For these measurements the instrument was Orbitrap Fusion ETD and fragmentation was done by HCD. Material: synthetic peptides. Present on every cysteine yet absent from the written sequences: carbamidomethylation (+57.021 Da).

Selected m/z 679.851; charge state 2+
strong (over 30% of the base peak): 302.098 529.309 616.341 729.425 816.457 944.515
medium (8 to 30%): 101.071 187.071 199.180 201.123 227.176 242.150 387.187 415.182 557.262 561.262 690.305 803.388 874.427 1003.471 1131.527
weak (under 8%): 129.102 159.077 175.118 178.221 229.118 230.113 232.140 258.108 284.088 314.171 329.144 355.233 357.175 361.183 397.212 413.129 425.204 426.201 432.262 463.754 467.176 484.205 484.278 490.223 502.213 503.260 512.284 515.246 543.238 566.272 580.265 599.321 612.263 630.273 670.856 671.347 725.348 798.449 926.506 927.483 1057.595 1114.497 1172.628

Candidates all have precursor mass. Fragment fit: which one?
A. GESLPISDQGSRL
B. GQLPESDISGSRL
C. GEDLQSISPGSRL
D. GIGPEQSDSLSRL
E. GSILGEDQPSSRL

Answer: C (GEDLQSISPGSRL). Per candidate, the matched b and y ions number 4 for A, 1 for B, 12 for C, 2 for D and 0 for E.

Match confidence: 0.99
What each peak is: 101.071 is Q immonium; 159.077 is a2; 187.071 is b2; 201.123 is int(SI); 229.118 is int(DL); 242.150 is int(LQ); 284.088 is b3-H2O; 302.098 is b3; 329.144 is int(SPGS); 357.175 is int(DLQ); 387.187 is a4; 415.182 is b4; 463.754 is y9-H2O(2+); 512.284 is y5-NH3; 515.246 is a5; 529.309 is y5; 543.238 is b5; 599.321 is y6-NH3; 612.263 is b6-H2O; 616.341 is y6; 630.273 is b6; 725.348 is b7-H2O; 729.425 is y7; 798.449 is y8-H2O; 816.457 is y8; 926.506 is y9-H2O; 927.483 is y9-NH3; 944.515 is y9; 1057.595 is y10; 1172.628 is y11